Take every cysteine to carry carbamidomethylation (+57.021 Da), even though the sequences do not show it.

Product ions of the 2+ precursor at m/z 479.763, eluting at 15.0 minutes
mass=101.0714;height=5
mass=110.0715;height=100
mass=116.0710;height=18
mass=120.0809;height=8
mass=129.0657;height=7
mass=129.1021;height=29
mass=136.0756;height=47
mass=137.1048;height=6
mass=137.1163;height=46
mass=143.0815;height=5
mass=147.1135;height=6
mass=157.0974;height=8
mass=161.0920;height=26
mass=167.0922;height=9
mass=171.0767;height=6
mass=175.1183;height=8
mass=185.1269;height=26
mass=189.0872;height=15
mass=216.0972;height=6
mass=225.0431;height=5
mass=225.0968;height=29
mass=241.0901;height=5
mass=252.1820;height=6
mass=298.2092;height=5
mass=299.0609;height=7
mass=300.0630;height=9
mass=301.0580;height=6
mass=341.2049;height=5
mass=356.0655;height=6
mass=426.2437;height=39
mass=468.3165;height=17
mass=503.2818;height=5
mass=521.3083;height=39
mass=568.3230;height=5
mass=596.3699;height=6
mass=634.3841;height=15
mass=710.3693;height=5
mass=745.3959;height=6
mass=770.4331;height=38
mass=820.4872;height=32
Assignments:
| m/z | ion |
|---|---|
| 101.0714 | Imm-Q |
| 161.0920 | a2 |
| 171.0767 | b2-H2O |
| 185.1269 | y1 |
| 189.0872 | b2 |
| 298.2092 | y2 |
| 468.3165 | y4 |
| 596.3699 | y5 |
| 770.4331 | y7 |
Best match: TSSSQGIIR(+10)
Confidence: 99%
Close rivals: none
Modifications: a heavy SILAC label on R9
Calculated mass: 957.5119 Da
Matched intensity: 22%
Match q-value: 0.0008
From protein: Cytoskeleton-associated protein 2 (CKAP2, Q8WWK9)
Location: 302-310
Measured neutral mass: 957.511 Da

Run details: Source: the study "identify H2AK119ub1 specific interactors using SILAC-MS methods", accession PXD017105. Source organism: Homo sapiens. Sample details: strain: HEK293T; material: nuclear extract pull-down; extract: mononucleosome pull-down, in-gel digest; bait: H2AK119ub1 mononucleosome and unmodified H2A mononucleosome mixed. The proteins underwent trypsin digestion. Instrument: Q Exactive; fragmentation: HCD.